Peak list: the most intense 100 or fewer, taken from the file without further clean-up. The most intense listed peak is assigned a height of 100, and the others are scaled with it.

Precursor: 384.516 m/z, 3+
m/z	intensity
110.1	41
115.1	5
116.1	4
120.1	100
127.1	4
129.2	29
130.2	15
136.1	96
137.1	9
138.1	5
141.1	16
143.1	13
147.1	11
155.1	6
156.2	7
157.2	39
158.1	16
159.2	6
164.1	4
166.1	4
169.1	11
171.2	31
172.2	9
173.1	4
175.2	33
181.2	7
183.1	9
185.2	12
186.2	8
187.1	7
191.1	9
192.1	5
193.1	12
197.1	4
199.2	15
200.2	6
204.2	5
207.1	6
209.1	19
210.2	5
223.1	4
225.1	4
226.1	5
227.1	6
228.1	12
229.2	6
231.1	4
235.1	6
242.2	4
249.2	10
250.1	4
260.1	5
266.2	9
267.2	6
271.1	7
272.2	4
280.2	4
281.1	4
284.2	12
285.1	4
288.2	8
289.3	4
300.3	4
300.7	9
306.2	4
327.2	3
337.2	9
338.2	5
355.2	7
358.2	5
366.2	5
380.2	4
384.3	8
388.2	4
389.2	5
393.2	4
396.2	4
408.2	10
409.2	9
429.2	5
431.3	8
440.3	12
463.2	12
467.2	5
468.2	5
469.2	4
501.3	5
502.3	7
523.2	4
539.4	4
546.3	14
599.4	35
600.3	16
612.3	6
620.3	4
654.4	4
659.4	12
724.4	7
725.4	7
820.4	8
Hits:
#1 FALGYHQC[Carbamidomethyl]R, almost certain
PTMs: carbamidomethylation on C8
Formula: C51H74N16O13S
Bonds covered: 5 of 8
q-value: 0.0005
Protein's organism: Prymnesium parvum
Precursor neutral mass: 1150.526 Da
Assigned peaks:
110.1 imm(H)
120.1 imm(F)
136.1 imm(Y)
157.2 y1-H2O
175.2 y1
191.1 a2
300.7 y4++
389.2 b4
463.2 y3
820.4 y6

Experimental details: Source species: Prymnesium parvum. Experimental condition: strain: 12B1; material: lyophilized cell pellet; extract: tryptic peptides (urea/SDS lysate). Protease: trypsin. Spectra were acquired by HCD fragmentation; the instrument was Orbitrap Fusion. Fragments were measured at unit resolution, so match them within 0.5 m/z.